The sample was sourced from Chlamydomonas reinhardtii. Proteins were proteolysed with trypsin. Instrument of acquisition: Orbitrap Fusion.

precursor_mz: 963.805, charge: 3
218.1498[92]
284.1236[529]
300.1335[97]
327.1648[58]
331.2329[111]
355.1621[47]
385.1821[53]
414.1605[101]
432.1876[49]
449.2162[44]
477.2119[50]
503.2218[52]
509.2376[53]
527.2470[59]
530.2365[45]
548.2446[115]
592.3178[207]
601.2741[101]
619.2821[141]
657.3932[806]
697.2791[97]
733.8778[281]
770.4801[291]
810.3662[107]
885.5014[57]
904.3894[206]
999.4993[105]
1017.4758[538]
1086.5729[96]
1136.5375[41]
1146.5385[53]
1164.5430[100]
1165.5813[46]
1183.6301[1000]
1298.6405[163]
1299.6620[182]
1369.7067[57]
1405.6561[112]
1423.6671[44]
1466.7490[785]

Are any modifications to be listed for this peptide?
No modifications to list.

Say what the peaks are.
[(1183.6301, "y11"), (657.3932, "y6"), (1466.7490, "y14"), (1017.4758, "b14"), (284.1236, "int(PAD)"), (770.4801, "y7"), (733.8778, "y14^2"), (592.3178, "y11^2"), (904.3894, "b13"), (1298.6405, "y12"), (619.2821, "b8"), (548.2446, "b7"), (1405.6561, "b18-H2O"), (331.2329, "y3"), (601.2741, "b8-H2O"), (414.1605, "int(DPSN)"), (1164.5430, "b15"), (1086.5729, "y10"), (218.1498, "y2"), (527.2470, "int(PSNDL)"), (327.1648, "int(PTQ)"), (1369.7067, "y13"), (885.5014, "y8"), (1146.5385, "b15-H2O"), (477.2119, "b6"), (355.1621, "int(APAD)"), (530.2365, "b7-H2O"), (449.2162, "a6"), (1423.6671, "b18")]

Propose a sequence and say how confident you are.
YGGGAAAAGGGGGLFTSAPADPSNDLPTQLAK
Confidence in the match: 0.99